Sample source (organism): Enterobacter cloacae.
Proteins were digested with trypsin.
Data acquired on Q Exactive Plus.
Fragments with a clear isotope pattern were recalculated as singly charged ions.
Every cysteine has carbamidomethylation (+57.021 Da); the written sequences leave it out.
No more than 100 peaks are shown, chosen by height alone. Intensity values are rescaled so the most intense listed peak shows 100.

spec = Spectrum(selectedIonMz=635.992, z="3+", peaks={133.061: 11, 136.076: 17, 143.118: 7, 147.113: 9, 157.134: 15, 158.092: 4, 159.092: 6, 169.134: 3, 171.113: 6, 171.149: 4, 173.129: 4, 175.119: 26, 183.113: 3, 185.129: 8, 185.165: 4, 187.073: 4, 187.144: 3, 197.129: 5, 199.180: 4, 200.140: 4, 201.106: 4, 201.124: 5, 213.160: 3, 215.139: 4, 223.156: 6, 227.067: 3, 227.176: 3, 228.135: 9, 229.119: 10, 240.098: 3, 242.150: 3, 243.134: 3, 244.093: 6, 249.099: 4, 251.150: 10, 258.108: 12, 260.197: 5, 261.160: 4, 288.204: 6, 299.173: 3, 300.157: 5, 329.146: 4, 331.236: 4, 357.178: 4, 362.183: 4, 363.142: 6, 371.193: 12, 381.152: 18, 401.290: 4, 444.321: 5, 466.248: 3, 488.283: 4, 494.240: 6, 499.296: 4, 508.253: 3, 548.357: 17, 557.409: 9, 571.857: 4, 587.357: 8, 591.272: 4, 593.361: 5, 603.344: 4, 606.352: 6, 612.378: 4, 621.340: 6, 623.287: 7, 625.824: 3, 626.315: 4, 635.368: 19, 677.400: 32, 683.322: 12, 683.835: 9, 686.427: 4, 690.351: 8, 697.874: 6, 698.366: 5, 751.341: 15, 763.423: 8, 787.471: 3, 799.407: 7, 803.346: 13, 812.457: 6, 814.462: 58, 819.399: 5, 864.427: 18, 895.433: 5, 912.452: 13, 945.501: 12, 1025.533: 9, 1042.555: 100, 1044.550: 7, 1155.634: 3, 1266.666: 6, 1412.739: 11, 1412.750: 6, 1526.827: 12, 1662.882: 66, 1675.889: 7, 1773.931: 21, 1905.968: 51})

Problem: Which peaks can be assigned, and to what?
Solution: y_1-NH3 = 158.092 | y_1 = 175.119 | internal LL-CO = 199.180 | internal LE-CO = 215.139 | internal HL-CO = 223.156 | b_2-NH3 = 227.067 | internal LL = 227.176 | internal EQ-H2O = 240.098 | internal QL = 242.150 | internal LE = 243.134 | b_2 = 244.093 | internal HL = 251.150 | internal EQ = 258.108 | internal FL = 261.160 | y_2 = 288.204 | b_3-H2O = 363.142 | internal LEQ = 371.193 | b_3 = 381.152 | y_3 = 401.290 | a_4 = 466.248 | b_4 = 494.240 | internal QHLE = 508.253 | y_4 = 548.357 | b_5 = 623.287 | y_5 = 677.400 | y_11-H2O^2 = 697.874 | y_11-NH3^2 = 698.366 | b_6 = 751.341 | y_12^2 = 763.423 | y_6 = 814.462 | b_7 = 864.427 | y_7 = 945.501 | y_8-NH3 = 1025.533 | y_8 = 1042.555 | y_9 = 1155.634 | y_10-NH3 = 1266.666 | y_11 = 1412.739 | y_13 = 1662.882 | y_14-NH3 = 1773.931 | prec = 1905.968

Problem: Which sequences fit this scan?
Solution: DQHLEQLPMHEFLLR
Est. probability: 0.99

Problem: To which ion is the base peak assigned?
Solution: What appears at m/z 1042.555 is y_8, namely the last 8 residues (PMHEFLLR), charge 1+.

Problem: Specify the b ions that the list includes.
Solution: b2, b3, b4, b5, b6 and b7.